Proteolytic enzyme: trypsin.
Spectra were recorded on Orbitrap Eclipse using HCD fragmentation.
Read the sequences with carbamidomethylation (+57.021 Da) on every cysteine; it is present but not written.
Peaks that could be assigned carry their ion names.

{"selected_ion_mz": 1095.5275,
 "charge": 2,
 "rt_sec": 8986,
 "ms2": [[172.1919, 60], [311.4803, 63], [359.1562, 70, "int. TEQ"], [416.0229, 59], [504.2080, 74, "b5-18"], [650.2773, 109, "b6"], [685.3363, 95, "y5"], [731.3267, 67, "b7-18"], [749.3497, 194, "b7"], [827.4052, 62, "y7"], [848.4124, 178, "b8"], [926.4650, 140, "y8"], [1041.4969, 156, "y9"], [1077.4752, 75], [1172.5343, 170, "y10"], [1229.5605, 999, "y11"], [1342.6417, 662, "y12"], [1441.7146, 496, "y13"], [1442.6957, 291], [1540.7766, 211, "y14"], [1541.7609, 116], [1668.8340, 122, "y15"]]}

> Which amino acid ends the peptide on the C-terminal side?
Arginine, R.

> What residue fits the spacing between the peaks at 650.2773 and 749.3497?
Observed 99.0724, residue mass 99.0684, matched to valine (V).

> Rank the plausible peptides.
AGYTEQVVIGMDVAASEFFR (99%)

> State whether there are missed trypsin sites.
None present.

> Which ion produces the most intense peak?
The ion y11 accounts for m/z 1229.5605: the last 11 residues (GMDVAASEFFR), charge 1+.